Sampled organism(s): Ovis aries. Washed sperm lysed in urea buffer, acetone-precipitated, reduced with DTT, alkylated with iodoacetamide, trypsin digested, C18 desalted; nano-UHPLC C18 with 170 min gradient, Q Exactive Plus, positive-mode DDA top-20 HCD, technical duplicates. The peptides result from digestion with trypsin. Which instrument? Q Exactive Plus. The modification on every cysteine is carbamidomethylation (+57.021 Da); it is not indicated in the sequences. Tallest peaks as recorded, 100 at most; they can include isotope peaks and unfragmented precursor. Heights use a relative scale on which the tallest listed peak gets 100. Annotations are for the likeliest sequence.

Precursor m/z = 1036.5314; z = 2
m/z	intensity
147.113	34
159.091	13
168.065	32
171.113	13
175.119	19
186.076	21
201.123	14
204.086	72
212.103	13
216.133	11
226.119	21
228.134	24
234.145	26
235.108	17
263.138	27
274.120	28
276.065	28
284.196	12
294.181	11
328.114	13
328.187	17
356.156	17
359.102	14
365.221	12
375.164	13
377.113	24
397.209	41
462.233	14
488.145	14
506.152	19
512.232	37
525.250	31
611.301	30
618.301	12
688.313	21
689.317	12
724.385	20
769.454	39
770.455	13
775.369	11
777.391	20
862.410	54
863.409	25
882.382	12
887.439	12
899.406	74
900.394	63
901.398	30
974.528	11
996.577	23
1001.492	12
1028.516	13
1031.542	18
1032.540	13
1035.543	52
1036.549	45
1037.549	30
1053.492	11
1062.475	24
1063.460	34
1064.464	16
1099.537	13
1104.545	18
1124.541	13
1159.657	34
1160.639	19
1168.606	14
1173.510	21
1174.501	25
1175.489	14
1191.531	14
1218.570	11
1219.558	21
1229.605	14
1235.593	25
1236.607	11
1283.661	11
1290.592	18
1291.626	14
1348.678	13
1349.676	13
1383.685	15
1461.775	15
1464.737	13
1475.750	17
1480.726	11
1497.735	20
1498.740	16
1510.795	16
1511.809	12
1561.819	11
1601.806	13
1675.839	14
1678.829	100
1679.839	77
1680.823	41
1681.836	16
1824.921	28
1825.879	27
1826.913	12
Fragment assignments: [(147.113, "y1"), (234.145, "y2"), (397.209, "y3"), (512.232, "y4"), (611.301, "y5"), (724.385, "y6"), (974.528, "y8"), (1031.542, "y9"), (1168.606, "y10"), (1383.685, "y12"), (1497.735, "y13"), (235.108, "b2"), (462.233, "b4"), (1235.593, "b11"), (618.301, "b11^2"), (1348.678, "b12"), (1461.775, "b13"), (1675.839, "b15"), (216.133, "y2-H2O"), (1480.726, "y13-NH3"), (887.439, "b8-NH3"), (1218.570, "b11-NH3"), (328.187, "int LVD"), (1032.540, "y9+i"), (1236.607, "b11+i"), (1349.676, "b12+i"), (1498.740, "y13+i")]
Candidate peptides:
  FSLNLNTNHGHILVDYSK: 0.99
PTMs: none; Formula: C93H142N26O28; Share of listed intensity explained: 22%; Bonds covered: 14 of 17; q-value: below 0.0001; Precursor neutral mass: 2071.048 Da; Stretches of unproven order: F1-S2, L3-N4, T7-N8